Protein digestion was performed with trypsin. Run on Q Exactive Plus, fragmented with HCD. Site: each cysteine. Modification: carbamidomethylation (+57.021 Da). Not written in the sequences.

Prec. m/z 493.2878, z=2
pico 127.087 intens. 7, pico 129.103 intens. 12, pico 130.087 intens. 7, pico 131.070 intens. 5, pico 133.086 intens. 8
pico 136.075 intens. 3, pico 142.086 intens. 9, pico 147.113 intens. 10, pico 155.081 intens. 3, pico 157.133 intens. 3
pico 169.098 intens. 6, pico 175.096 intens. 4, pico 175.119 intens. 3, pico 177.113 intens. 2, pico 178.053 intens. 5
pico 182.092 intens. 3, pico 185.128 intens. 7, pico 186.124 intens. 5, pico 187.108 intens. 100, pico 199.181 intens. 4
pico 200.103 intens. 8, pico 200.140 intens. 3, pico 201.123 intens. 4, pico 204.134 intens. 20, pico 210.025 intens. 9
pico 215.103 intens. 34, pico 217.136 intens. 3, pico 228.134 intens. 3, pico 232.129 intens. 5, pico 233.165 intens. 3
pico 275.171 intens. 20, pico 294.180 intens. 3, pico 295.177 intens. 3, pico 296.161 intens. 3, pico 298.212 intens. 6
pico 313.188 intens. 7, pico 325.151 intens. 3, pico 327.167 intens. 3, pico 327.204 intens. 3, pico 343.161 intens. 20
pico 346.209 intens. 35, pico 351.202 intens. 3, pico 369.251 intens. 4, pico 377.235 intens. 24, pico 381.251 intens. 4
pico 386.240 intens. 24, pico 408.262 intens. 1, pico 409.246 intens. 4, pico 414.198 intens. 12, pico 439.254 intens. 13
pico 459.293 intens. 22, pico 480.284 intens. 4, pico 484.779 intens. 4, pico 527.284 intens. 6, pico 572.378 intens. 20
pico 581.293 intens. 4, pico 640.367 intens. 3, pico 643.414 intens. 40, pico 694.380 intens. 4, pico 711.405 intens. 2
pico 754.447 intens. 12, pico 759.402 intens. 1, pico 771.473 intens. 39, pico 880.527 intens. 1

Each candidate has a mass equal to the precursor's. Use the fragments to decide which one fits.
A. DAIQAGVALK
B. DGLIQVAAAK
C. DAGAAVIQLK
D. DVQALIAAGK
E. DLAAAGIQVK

D, namely DVQALIAAGK.

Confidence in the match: 0.99
Annotation:
147.113  y1
204.134  y2
275.171  y3
346.209  y4
459.293  y5
572.378  y6
643.414  y7
771.473  y8
386.240  y8++
215.103  b2
343.161  b3
414.198  b4
527.284  b5
640.367  b6
711.405  b7
129.103  y1-H2O
130.087  y1-NH3
186.124  y2-H2O
754.447  y8-NH3
325.151  b3-H2O
694.380  b7-NH3
187.108  a2
484.779  p-NH3++
157.133  int(AL-CO)
185.128  int(AL)
200.103  int(QA)
200.140  int(VQ-CO)
228.134  int(VQ)
298.212  int(ALI)
313.188  int(QAL)
369.251  int(ALIA)